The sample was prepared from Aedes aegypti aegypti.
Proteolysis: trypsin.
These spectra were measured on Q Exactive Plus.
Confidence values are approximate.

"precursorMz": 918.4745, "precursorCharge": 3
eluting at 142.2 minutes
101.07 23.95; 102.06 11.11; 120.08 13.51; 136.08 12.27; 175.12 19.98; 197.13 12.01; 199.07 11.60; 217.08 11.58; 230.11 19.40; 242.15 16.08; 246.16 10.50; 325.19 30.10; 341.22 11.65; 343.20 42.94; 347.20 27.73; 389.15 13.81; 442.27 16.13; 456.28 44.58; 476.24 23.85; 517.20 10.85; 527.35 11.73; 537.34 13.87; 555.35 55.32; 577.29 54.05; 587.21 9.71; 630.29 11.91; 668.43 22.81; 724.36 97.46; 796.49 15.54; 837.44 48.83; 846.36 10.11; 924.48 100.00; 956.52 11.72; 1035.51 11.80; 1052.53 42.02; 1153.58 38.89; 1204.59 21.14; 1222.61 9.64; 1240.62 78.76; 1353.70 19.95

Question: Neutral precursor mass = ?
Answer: It comes to 2752.402 Da, via (m/z − 1.00728) × 3.

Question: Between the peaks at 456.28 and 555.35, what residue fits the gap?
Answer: Observed 99.07, residue mass 99.07, matched to valine (V).

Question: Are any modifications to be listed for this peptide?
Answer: Yes, carbamidomethylation on C8.

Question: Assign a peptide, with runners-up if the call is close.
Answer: LTQLVLQC[Carbamidomethyl]VESEISTQSLFTETAR, high, 99%

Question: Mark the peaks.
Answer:
924.48	y8
724.36	y6
1240.62	y11
555.35	b5
577.29	y5
837.44	y7
456.28	b4
343.20	b3
1052.53	y9
1153.58	y10
325.19	b3-H2O
347.20	y3
101.07	immonium Q
476.24	y4
668.43	b6
175.12	y1
1353.70	y12
230.11	y4-NH3^2
442.27	int TQLV
242.15	int QL
796.49	b7
537.34	b5-H2O
389.15	int C[Carbamidomethyl]VE
120.08	immonium F
197.13	b2-H2O
1035.51	y9-NH3
527.35	a5
956.52	b8
341.22	int QLV
199.07	int ES-H2O
217.08	int ES
102.06	immonium E
246.16	y2
1222.61	y11-H2O

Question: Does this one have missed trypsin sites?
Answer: It has none.